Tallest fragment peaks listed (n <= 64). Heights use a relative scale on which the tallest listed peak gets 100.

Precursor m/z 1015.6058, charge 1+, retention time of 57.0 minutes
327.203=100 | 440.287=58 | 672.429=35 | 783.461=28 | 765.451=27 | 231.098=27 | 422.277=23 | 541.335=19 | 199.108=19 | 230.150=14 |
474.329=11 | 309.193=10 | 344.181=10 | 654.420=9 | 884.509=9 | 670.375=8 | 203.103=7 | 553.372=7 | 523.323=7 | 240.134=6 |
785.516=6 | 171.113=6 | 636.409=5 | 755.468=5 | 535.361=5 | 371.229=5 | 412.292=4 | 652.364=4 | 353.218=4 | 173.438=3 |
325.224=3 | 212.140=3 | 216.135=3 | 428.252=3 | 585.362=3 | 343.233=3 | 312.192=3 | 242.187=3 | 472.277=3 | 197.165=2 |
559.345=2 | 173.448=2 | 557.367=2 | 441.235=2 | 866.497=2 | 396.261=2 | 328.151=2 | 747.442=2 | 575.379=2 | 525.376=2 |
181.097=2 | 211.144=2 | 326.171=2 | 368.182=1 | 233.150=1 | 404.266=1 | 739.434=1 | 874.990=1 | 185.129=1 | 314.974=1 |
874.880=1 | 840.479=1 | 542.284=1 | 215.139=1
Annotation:
mz,ion
327.203,PTK internal
440.287,IPTK internal
672.429,y6
783.461,b7
765.451,b7-H2O
231.098,b2
541.335,PTKIT internal
474.329,y4
309.193,PTK-H2O internal
344.181,b3
654.420,y6-H2O
884.509,b8
670.375,b6
203.103,a2
785.516,y7
755.468,a7
652.364,b6-H2O
325.224,TKI-H2O internal
343.233,TKI internal
312.192,IPT internal
557.367,y5-H2O
441.235,b4
866.497,b8-H2O
575.379,y5
233.150,y2
542.284,b5
215.139,y2-H2O
Best hit: TEIPTKITI 99%
Modifications: none | Elemental formula: C46H82N10O15 | Error: +2.4 ppm | Matched intensity: 71% | Cleavages seen: 7 of 8 | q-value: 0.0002 | From protein: Inositol 1,4,5-trisphosphate-gated calcium channel ITPR2 (ITPR2, Q14571) | Position in protein: 805-813 | Species: Homo sapiens | Precursor neutral mass: 1014.599 Da

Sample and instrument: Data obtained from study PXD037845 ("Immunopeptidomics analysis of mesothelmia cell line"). This one is from Homo sapiens. No protease was used to prepare these peptides. The mass spectrometer used for acquisition was Orbitrap Fusion.